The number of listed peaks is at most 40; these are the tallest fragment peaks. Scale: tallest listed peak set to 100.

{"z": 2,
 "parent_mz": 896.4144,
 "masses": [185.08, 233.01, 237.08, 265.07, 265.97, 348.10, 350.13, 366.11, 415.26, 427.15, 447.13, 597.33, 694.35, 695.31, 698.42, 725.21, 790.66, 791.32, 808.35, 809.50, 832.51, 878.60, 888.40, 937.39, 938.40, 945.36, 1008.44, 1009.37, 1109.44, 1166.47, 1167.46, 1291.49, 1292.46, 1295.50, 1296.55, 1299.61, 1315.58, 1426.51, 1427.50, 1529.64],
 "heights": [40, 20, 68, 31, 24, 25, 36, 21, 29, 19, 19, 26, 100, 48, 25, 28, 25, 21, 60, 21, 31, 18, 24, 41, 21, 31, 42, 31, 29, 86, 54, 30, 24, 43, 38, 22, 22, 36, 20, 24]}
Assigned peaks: 185.08 y1 | 237.08 a2 | 265.07 b2 | 348.10 b3-H2O | 366.11 b3 | 427.15 y3 | 597.33 y5 | 694.35 y6 | 695.31 y6 13C | 791.32 y7-NH3 | 808.35 y7 | 809.50 y7 13C | 888.40 p-NH3(2+) | 937.39 y8 | 938.40 y8 13C | 1008.44 y9 | 1009.37 y9 13C | 1109.44 y10 | 1166.47 y11 | 1167.46 y11 13C | 1295.50 y12 | 1296.55 y12 13C | 1426.51 y13 | 1427.50 y13 13C
Peptide: TYTMEGTAENPGINQR(+10)
Probability correct: 99%
Modifications: a heavy SILAC label on R16 | Matched intensity: 70% | Backbone bonds with an ion: 12 of 15 | From protein: Kinesin-like protein KIFC3 (KIFC3, Q9BVG8) | Neutral mass: 1790.814 Da

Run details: Taxonomy: Homo sapiens. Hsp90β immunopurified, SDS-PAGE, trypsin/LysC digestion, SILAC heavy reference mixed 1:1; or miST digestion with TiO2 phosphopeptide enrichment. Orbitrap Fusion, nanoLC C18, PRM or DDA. Acquisition instrument: Orbitrap Fusion. The fragment scans are low resolution (about ±0.5 m/z).